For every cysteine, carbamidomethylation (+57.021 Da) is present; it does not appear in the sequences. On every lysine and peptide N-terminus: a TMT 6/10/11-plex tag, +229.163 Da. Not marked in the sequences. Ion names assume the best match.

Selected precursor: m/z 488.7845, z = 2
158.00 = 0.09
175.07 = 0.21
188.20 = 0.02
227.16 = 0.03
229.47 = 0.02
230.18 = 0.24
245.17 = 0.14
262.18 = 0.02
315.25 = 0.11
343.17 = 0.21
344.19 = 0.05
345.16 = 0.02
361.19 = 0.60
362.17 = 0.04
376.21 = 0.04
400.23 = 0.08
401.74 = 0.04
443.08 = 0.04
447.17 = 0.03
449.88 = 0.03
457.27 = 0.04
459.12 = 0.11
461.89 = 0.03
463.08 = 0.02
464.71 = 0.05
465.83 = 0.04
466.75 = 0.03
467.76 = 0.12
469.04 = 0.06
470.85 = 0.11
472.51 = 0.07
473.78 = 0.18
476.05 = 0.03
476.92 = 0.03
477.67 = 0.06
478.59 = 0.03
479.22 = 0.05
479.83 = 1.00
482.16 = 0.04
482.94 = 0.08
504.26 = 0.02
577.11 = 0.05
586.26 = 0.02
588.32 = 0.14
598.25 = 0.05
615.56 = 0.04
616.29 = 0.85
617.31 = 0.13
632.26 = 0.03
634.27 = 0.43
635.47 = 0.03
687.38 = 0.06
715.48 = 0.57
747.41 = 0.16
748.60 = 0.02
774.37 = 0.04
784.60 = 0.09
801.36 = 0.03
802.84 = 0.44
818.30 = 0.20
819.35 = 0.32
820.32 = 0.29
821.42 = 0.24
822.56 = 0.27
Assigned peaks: {"175.07": "y1 +R", "262.18": "y2 +S", "361.19": "y3 +V", "634.27": "y6 +GSE", "343.17": "b1 +L", "400.23": "b2 +G", "616.29": "b4 +SE", "715.48": "b5 +V", "158.00": "y1-NH3", "245.17": "y2-NH3", "598.25": "b4-H2O", "315.25": "a1", "459.12": "a3", "588.32": "a4", "687.38": "a5", "774.37": "a6", "479.83": "p-H2O++", "362.17": "y3 isotope", "617.31": "b4 isotope"}
Possible sequences:
1) LGSEVSR, probability 0.99
PTMs: only the fixed ones; Formula: C38[13C]4H74N11[15N]O14; Calculated mass: 975.5552 Da; Intensity explained: 56%; Bonds covered: 5 of 6; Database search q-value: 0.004; Precursor neutral mass: 975.554 Da; Order not shown by the fragments: S3-E4

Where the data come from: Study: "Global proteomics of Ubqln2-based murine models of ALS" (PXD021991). Species listed for the study: Homo sapiens and Mus musculus. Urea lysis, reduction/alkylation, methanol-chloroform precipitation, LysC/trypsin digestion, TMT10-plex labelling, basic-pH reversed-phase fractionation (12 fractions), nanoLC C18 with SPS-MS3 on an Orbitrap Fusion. Sample details: material: hippocampus; tmt channels: Ubqln2 knockout and wild type littermates mixed; method: TMT10-plex SPS-MS3, Orbitrap Fusion; fraction: 1. Enzyme: trypsin. Precursors were fragmented using CID. The fragment scans are low resolution (about ±0.5 m/z).